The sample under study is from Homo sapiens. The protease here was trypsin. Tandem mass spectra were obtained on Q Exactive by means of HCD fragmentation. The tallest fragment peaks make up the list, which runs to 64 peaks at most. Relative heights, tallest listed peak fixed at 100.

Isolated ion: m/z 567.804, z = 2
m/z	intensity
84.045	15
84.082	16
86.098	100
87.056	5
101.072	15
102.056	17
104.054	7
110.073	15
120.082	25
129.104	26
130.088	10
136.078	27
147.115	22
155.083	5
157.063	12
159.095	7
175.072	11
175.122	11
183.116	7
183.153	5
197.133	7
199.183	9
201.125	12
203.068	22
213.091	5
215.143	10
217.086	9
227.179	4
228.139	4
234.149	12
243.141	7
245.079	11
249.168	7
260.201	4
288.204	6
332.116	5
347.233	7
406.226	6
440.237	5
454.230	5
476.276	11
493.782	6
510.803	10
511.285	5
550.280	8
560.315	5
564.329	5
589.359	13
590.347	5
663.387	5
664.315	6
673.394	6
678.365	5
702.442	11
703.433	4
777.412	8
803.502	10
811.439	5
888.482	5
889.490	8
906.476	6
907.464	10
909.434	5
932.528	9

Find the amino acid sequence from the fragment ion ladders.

Precursor: m/z 567.804; charge: 2+; neutral mass: 1133.593 Da.

With water plus a proton (19.018) as the starting point, the y ladder from the C-terminus reads:
y1 147.115: +128.097 = K
y2 234.149: +87.034 = S
y3 347.233: +113.084 = L/I
y4 476.276: +129.043 = E
y5 589.359: +113.083 = L/I
y6 702.442: +113.083 = L/I
y7 803.502: +101.060 = T
y8 932.528: +129.026 = E
Gap from the last y ion to MH+: 202.07 = a mass that would fit A + M, or D + S

From a start of one proton (1.007), the b ions read from the N-terminal end:
b2 203.068: +202.061 = a mass that would fit A + M, or D + S
b3 332.116: +129.048 = E

From these steps alone: [202.061]ETLLELSK. L stands for leucine or isoleucine, which have the same mass.

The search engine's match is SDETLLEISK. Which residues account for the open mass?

202.061 = SD (calculated 202.059)
The whole peptide comes to 1133.582 Da, against 1133.593 measured.

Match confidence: 0.99
Fragment annotation: 84.05 [immonium E-H2O] | 84.08 [immonium K-NH3] | 86.10 [immonium L/I] | 102.06 [immonium E] | 129.10 [y1-H2O+] | 130.09 [y1-NH3+] | 147.12 [y1+] | 175.07 [a2+] | 203.07 [b2+] | 234.15 [y2+] | 332.12 [b3+] | 347.23 [y3+] | 476.28 [y4+] | 589.36 [y5+] | 702.44 [y6+] | 803.50 [y7+] | 932.53 [y8+]